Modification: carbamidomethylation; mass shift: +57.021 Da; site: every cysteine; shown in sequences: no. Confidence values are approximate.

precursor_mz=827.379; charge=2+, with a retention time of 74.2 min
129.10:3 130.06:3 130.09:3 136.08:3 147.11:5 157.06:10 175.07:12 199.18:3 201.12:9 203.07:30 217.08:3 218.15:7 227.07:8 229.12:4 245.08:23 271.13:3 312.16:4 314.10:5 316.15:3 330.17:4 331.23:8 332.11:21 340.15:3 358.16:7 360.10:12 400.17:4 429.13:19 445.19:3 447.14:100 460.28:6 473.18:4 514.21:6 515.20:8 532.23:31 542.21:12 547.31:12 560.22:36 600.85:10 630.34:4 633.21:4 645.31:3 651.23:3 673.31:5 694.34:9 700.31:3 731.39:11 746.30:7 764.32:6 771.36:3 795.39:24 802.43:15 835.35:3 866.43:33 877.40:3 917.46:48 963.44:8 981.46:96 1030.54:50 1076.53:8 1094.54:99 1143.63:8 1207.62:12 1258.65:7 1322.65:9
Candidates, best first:
#1 SDEDIIDATM[Oxidation]SELAK (0.99)
PTMs: oxidation on M10; Elemental formula: C67H112N16O30S; Monoisotopic mass: 1652.7451 Da; Share of listed intensity explained: 90%; Bond coverage: 13 of 14; Order not fixed by the main ion series: S1-D2
Peaks accounted for: y1-H2O+ (129.10), y1-NH3+ (130.09), y1+ (147.11), a2+ (175.07), y2-NH3+ (201.12), b2+ (203.07), int. SE (217.08), y2+ (218.15), int. DE-H2O (227.07), int. DI (229.12), int. DE (245.08), int. SEL-H2O (312.16), b3-H2O+ (314.10), int. SEL (330.17), y3+ (331.23), b3+ (332.11), int. EDI-H2O (340.15), int. EDI (358.16), int. DED (360.10), b4-H2O+ (429.13), b4+ (447.14), y4+ (460.28), int. DEDI (473.18), a5+ (532.23), b5-H2O+ (542.21), y5+ (547.31), b5+ (560.22), y6-CH4SO+ (630.34), a6+ (645.31), b6+ (673.31), y6+ (694.34), y7-CH4SO+ (731.39), y7+ (795.39), y8-CH4SO+ (802.43), y8+ (866.43), y9-CH4SO+ (917.46), y9-H2O+ (963.44), y9+ (981.46), y10-CH4SO+ (1030.54), y10-H2O+ (1076.53), y10+ (1094.54), y11-CH4SO+ (1143.63), y11+ (1207.62), y12-CH4SO+ (1258.65), y12+ (1322.65)

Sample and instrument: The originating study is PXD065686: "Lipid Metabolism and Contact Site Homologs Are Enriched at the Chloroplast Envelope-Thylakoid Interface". Sample species: Lathyrus oleraceus. Experimental condition: material: chloroplast membrane fraction; extract: sucrose gradient membrane fraction, in-gel tryptic digest. Proteolysis: trypsin. Spectra from Orbitrap Eclipse.